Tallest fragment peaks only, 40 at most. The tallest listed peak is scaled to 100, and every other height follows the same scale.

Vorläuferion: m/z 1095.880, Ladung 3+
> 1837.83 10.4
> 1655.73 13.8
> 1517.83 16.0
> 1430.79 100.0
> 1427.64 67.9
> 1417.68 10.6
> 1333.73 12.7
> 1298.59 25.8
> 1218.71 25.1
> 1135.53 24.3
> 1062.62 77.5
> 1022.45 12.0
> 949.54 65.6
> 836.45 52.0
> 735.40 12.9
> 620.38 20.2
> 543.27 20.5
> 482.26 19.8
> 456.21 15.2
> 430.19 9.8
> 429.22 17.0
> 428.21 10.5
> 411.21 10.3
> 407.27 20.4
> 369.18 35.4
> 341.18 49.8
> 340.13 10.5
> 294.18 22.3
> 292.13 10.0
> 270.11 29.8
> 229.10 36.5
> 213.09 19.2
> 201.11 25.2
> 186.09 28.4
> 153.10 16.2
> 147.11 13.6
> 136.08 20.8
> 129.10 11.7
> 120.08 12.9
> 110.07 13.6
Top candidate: GQYQNFFHLYEPMLSPDGVIITDNVLFK
Conf.: very high
Elemental formula: C154H225N35O43S | Intensity explained: 86% | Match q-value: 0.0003 | Measured neutral mass: 3284.618 Da
Marked peaks: 110.07 is imm. H | 120.08 is imm. F | 129.10 is y1-18 | 136.08 is imm. Y | 147.11 is y1 | 186.09 is b2 | 201.11 is int(PM-28) | 213.09 is int(PD) | 229.10 is int(PM) | 270.11 is int(PDG) | 292.13 is int(QY) | 294.18 is y2 | 369.18 is int(PDGV) | 407.27 is y3 | 429.22 is int(PMLS) | 430.19 is int(TDNV) | 482.26 is int(PDGVI) | 620.38 is y5 | 735.40 is y6 | 836.45 is y7 | 949.54 is y8 | 1022.45 is b8 | 1062.62 is y9 | 1135.53 is b9 | 1218.71 is y11 | 1298.59 is b10 | 1333.73 is y12 | 1427.64 is b11 | 1430.79 is y13 | 1517.83 is y14 | 1655.73 is b13 | 1837.83 is b15-18

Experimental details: Origin (species): Bacillus subtilis subsp. subtilis str. 168. Sample details: strain: 168. Enzyme used for proteolysis: trypsin. Spectrometer: Q Exactive.